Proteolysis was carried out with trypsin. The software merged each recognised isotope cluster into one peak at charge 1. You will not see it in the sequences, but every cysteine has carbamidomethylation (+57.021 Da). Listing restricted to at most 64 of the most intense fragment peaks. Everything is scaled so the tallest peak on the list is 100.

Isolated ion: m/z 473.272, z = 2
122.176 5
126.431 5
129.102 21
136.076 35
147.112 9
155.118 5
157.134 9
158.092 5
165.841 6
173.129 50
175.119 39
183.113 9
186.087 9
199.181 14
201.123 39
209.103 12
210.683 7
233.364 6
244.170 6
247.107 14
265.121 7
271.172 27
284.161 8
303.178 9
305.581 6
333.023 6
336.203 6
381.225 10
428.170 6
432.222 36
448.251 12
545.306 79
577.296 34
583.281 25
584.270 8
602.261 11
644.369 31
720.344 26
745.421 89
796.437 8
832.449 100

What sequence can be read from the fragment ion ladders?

The precursor at m/z 473.272, charge 2+, has a neutral mass of 944.529 Da.

y fragments, read from the C-terminus, starting with one water and one proton (19.018):
y1 175.119: +156.101 = R
y2 303.178: +128.059 = Q
y3 432.222: +129.044 = E
y4 545.306: +113.084 = L/I
y5 644.369: +99.063 = V
y6 745.421: +101.052 = T
y7 832.449: +87.028 = S
Taking the last y ion from MH+ leaves 113.09 = L/I

So the match is ISTVIEQR, and its mass works out to 944.529 Da. The steps do not tell L from I, so the letters chosen there are not shown by the ladders.

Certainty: near certain, 99%
Marked peaks:
y1-NH3: 158.092
a2: 173.129
y1: 175.119
b2-H2O: 183.113
b2: 201.123
b3-H2O: 284.161
y2: 303.178
y3: 432.222
y4: 545.306
y5: 644.369
y6: 745.421
y7: 832.449